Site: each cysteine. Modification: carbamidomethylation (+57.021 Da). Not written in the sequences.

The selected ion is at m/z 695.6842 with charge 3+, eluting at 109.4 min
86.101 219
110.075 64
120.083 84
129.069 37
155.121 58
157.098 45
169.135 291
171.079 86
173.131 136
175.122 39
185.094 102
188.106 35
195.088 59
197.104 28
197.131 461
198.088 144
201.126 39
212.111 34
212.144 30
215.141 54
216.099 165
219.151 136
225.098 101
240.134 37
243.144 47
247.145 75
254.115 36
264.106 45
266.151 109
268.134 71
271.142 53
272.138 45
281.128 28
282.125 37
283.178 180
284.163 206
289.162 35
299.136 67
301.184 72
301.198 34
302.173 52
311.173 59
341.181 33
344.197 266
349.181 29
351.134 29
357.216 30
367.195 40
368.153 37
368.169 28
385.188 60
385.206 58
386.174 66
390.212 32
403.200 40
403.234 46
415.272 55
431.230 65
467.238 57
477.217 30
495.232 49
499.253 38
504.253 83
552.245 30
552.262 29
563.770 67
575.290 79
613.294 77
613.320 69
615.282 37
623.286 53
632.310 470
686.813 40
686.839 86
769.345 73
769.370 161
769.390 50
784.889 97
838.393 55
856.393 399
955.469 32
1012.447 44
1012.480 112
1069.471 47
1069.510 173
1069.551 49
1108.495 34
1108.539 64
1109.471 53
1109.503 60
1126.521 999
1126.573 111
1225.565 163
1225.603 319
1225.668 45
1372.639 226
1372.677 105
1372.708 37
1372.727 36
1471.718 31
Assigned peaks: 175.122 y1 +R | 289.162 y2 +N | 403.200 y3 +N | 504.253 y4 +T | 575.290 y5 +A | 632.310 y6 +G | 769.370 y7 +H | 385.188 y7(2+) | 856.393 y8 +S | 955.469 y9 +V | 1012.480 y10 +G | 1069.510 y11 +G | 1126.521 y12 +G | 563.770 y12(2+) | 1225.603 y13 +V | 613.294 y13(2+) | 1372.677 y14 +F | 686.839 y14(2+) | 1471.718 y15 +V | 784.889 y16(2+) +P | 216.099 b3 +AGS | 272.138 y2-17 | 386.174 y3-17 | 615.282 y6-17 | 838.393 y8-18 | 1108.539 y12-18 | 1109.503 y12-17 | 198.088 b3-18 | 311.173 b4-18 | 499.253 b6-18 | 188.106 a3 | 157.098 int VG | 195.088 int HG | 197.104 int SH-28 | 225.098 int SH | 247.145 int VF | 271.142 int VGGG | 344.197 int PVF | 385.206 int TSPV | 403.234 int VFVG | 431.230 int SPVF | 120.083 immonium F
Best candidate: AGSITSPVFVGGGVSHGATNNR
Probability correct: 0.99
Modifications: none; Theoretical neutral mass: 2084.0399 Da; Error: -4.4 ppm; Intensity explained: 54%; Source protein: Large ribosomal subunit protein uL4 (rplD, P56032); Neutral mass: 2084.031 Da; Residues the ladder does not order: A1-S3, I4-S6

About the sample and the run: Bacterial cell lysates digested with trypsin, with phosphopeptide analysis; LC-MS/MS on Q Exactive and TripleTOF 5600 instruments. Conditions of this sample: organism: Helicobacter pylori. Digested with trypsin.